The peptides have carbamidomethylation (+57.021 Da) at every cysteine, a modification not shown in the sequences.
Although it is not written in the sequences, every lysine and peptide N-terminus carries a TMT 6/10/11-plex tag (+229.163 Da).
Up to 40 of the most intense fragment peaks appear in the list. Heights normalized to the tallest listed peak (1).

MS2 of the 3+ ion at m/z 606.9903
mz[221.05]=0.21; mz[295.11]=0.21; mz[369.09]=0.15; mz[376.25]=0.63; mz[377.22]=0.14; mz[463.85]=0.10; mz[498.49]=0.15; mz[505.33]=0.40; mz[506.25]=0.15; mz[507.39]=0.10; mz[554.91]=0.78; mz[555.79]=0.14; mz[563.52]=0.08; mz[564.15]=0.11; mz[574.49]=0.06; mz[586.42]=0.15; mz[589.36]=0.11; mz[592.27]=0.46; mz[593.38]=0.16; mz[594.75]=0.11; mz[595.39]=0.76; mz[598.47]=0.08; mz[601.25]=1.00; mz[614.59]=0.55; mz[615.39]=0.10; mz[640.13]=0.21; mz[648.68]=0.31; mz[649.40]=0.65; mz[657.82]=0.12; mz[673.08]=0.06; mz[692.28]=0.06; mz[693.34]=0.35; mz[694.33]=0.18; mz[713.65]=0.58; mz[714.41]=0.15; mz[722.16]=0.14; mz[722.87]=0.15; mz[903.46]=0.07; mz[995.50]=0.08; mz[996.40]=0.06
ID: DM[+15.9949]SLYASLTSEK
Certainty: 0.90
Theoretical neutral mass: 1817.9487 Da | Precursor error: +0.2 ppm | Explained intensity: 62% | Bond coverage: 6 of 11 | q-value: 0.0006 | Source protein: Microtubule-associated protein 1B (MAP1B, P46821) | Protein positions: 1758-1769 | Precursor neutral mass: 1817.949 Da | Order not fixed by the main ion series: D1-L4, Y5-A6, S7-L8
Labelled peaks:
mz[221.05]=0.21 = none; mz[295.11]=0.21 = none; mz[369.09]=0.15 = none; mz[376.25]=0.63 = y1; mz[377.22]=0.14 = y1 isotope; mz[463.85]=0.10 = b6^2; mz[498.49]=0.15 = b7-18^2; mz[505.33]=0.40 = y2; mz[506.25]=0.15 = y2 isotope; mz[507.39]=0.10 = none; mz[554.91]=0.78 = b8-18^2; mz[555.79]=0.14 = none; mz[563.52]=0.08 = none; mz[564.15]=0.11 = y8^2 or b8^2; mz[574.49]=0.06 = y3-18; mz[586.42]=0.15 = none; mz[589.36]=0.11 = none; mz[592.27]=0.46 = y3; mz[593.38]=0.16 = y3 isotope; mz[594.75]=0.11 = none; mz[595.39]=0.76 = none; mz[598.47]=0.08 = none; mz[601.25]=1.00 = precursor-18^3; mz[614.59]=0.55 = b9^2; mz[615.39]=0.10 = none; mz[640.13]=0.21 = none; mz[648.68]=0.31 = none; mz[649.40]=0.65 = none; mz[657.82]=0.12 = b10^2; mz[673.08]=0.06 = none; mz[692.28]=0.06 = b4; mz[693.34]=0.35 = y4; mz[694.33]=0.18 = y4 isotope; mz[713.65]=0.58 = b11-18^2; mz[714.41]=0.15 = none; mz[722.16]=0.14 = b11^2; mz[722.87]=0.15 = none; mz[903.46]=0.07 = none; mz[995.50]=0.08 = b7-18; mz[996.40]=0.06 = b7-18 isotope

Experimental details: organism=Homo sapiens. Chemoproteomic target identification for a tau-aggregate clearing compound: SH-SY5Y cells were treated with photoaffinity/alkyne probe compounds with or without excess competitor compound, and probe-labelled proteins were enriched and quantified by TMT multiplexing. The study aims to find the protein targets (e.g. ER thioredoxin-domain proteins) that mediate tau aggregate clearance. Sample conditions: strain: SH-SY5Y; material: cell lysate; extract: streptavidin enrichment of probe-labelled proteins. The peptides result from digestion with trypsin. Spectra from Orbitrap Fusion Lumos, fragmentation method CID. Expect fragment mass errors of up to 0.5 m/z.